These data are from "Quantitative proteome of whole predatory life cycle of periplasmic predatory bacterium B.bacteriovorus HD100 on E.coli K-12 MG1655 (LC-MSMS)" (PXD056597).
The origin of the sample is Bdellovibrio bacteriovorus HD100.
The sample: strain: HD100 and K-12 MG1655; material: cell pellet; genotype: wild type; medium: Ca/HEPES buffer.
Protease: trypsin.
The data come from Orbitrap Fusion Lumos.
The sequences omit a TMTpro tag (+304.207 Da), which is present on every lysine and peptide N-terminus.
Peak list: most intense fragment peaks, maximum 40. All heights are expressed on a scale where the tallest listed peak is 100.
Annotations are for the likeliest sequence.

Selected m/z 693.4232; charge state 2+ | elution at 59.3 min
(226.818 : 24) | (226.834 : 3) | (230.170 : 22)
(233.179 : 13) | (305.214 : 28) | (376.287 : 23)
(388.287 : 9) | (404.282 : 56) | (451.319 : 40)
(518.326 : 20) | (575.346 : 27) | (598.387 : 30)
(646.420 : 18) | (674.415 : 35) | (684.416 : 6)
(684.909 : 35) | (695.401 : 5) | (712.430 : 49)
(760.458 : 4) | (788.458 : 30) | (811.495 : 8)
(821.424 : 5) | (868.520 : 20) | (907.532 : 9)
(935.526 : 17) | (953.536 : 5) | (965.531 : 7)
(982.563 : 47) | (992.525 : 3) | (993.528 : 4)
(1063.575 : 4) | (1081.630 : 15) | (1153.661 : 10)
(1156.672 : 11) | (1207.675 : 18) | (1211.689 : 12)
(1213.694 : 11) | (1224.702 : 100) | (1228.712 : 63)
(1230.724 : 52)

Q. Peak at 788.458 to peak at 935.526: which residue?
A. Observed 147.068, residue mass 147.068, matched to phenylalanine (F).

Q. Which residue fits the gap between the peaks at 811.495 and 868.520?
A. Gap 57.025: glycine (G), residue mass 57.021.

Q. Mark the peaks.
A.
404.282 → b1
712.430 → y3
982.563 → y6
451.319 → y1
674.415 → b4
684.909 → precursor-NH3++
788.458 → b5
598.387 → y2
305.214 → whole tag
575.346 → b3
376.287 → a1
868.520 → y5
518.326 → b2
646.420 → a4
935.526 → b6
907.532 → a6
811.495 → y4
965.531 → y6-NH3
684.416 → precursor-H2O++
695.401 → y3-NH3
760.458 → a5

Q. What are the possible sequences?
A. VNGVNFK, probability 99%

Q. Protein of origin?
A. Uncharacterized protein (Bd2058, Q6MLF3), residues 142 to 148.

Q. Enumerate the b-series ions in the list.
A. b1, b2, b3, b4, b5 and b6.

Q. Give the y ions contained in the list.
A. y1, y2, y3, y4, y5 and y6.

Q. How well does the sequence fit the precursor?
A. Referenced to the computed m/z of 693.4235, the error is -0.4 ppm.